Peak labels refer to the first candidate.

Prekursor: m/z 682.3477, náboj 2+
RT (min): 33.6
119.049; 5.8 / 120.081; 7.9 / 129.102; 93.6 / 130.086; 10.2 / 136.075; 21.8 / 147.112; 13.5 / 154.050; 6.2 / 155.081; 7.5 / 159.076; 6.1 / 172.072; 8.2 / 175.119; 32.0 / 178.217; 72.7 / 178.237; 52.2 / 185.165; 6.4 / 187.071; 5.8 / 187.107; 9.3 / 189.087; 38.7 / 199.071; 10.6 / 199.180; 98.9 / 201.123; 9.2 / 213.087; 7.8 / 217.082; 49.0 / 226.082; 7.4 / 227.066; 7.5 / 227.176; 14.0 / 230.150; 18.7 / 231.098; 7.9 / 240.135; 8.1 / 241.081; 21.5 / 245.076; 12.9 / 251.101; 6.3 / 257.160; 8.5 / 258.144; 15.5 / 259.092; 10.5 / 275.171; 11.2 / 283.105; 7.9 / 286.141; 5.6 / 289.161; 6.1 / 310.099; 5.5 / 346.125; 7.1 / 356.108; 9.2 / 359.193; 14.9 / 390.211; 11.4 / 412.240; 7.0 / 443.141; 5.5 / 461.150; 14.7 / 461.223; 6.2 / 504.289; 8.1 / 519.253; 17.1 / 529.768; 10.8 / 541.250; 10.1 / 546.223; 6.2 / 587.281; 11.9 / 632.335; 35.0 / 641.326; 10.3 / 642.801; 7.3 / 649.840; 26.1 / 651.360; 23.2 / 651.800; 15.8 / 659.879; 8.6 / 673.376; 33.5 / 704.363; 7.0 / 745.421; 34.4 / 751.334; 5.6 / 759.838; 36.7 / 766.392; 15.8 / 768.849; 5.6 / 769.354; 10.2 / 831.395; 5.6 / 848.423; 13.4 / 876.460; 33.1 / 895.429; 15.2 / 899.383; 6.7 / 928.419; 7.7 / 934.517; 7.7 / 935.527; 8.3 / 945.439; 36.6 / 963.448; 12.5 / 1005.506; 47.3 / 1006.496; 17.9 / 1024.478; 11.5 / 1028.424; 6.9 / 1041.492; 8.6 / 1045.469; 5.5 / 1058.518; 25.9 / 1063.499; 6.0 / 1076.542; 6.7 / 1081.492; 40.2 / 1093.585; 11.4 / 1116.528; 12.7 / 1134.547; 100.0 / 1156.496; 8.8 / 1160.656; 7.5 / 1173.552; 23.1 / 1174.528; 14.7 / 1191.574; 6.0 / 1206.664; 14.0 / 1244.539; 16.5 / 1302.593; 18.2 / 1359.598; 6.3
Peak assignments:
175.119	y1
289.161	y2
390.211	y3
519.253	y4
632.335	y5
745.421	y6
876.460	y7
1005.506	y8
1134.547	y9
230.150	b2
359.193	b3
1116.528	y9-H2O
1058.518	b9-NH3
Best match: TKEEMLLETNR, probability 99%
Chemical formula: C56H98N16O21S; Calculated mass: 1362.6813 Da; Intensity explained: 23%; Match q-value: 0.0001

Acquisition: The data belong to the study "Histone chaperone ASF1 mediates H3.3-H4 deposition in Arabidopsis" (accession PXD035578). Taxonomy: Arabidopsis thaliana. Experimental condition: strain: Col-0; method: IP-MS, 140 min gradient, Orbitrap. Digestion: trypsin. Fragmentation: HCD.